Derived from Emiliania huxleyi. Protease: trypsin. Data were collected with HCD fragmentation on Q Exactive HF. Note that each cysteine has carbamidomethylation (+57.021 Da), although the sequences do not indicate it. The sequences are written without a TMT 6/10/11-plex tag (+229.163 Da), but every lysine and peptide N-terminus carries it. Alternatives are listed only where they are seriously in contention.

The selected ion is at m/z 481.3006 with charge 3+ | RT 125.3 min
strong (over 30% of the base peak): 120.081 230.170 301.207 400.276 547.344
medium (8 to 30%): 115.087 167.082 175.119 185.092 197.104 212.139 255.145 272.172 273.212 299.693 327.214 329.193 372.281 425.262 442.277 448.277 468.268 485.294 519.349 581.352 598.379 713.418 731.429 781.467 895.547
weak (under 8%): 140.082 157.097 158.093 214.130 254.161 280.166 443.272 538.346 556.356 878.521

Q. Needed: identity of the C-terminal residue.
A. Arginine, i.e. R.

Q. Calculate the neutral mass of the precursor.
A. The neutral mass is 1440.880 Da, from (m/z − 1.00728) × 3.

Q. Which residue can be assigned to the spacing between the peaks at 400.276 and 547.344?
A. Peak-to-peak difference 147.068; matches phenylalanine (F), residue mass 147.068.

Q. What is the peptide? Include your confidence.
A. AVFPSIIGRPR (prob. 99%)

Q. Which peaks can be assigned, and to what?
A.
120.081,imm F
157.097,internal PS-CO
158.093,y1-NH3
167.082,internal PS-H2O
175.119,y1
185.092,internal PS
214.130,internal GR
230.170,whole tag
254.161,y2-H2O
255.145,y2-NH3
272.172,y2
273.212,a1
299.693,y5++
301.207,b1
327.214,internal IGR
372.281,a2
400.276,b2
448.277,y8++
468.268,y4-NH3
485.294,y4
519.349,a3
547.344,b3
581.352,y5-NH3
598.379,y5
713.418,b5-H2O
731.429,b5
781.467,y7-NH3
878.521,y8-NH3
895.547,y8